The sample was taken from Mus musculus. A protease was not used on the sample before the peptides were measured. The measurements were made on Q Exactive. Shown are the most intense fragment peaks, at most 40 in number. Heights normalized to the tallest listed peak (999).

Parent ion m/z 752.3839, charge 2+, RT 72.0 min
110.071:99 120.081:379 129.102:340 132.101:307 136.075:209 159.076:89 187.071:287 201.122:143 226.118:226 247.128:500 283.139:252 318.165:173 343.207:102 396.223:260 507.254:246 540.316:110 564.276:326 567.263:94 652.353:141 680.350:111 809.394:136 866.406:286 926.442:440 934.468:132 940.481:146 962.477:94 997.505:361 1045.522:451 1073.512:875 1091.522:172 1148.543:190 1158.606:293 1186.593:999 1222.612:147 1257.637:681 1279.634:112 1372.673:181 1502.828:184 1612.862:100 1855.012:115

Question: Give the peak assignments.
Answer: {"1186.593": "b11", "1073.512": "b10", "1257.637": "b12", "247.128": "y2", "1045.522": "a10", "926.442": "b9", "120.081": "imm F", "997.505": "y9", "564.276": "b6", "132.101": "y1", "1158.606": "a11", "187.071": "int(AD)", "396.223": "int(LGPQ)", "283.139": "int(GPQ)", "507.254": "b5", "226.118": "int(PQ)", "318.165": "y3", "1222.612": "y11", "940.481": "y8", "1279.634": "y12", "110.071": "imm H", "159.076": "int(AD-28)"}

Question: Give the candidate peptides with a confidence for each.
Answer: (-17.03)-QLGPQGPQHFIADL
Match confidence: near certain
Runners-up: none close